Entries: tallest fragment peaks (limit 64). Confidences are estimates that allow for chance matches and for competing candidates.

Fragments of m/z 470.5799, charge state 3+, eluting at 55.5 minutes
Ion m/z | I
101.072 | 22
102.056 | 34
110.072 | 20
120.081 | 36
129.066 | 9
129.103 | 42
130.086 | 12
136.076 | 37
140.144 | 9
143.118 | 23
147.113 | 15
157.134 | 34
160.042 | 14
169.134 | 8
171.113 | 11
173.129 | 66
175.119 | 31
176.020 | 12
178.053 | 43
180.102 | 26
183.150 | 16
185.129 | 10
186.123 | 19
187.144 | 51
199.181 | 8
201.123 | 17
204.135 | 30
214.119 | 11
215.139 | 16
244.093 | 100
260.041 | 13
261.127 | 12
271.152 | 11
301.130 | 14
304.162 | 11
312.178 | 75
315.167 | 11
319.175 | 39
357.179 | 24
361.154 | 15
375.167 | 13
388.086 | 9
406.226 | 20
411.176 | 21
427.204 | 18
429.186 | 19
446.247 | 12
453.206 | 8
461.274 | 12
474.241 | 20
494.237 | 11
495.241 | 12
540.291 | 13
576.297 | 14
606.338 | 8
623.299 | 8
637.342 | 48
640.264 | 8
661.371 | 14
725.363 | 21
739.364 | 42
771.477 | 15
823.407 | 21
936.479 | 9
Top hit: IM(ox)NVIGEPIDHR
Certainty: 0.99
Mods: oxidation on M2 | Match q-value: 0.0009 | Residues whose order the peaks leave open: I1-M2, G6-E7
Annotation: y1 at 175.119; y2 at 312.178; y3 at 427.204; y4 at 540.291; y5 at 637.342; y5^2 at 319.175; y7 at 823.407; b2 at 261.127; b3 at 375.167; b4 at 474.241; a4 at 446.247; M(ox)NV internal at 361.154; immonium E at 102.056; immonium H at 110.072

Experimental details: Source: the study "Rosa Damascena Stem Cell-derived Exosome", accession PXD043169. Taxonomy: Rosa x damascena. Sample conditions: material: stem cell-derived exosome; extract: SDS-PAGE in-gel tryptic digest. The peptides result from digestion with trypsin. MS used: Q Exactive.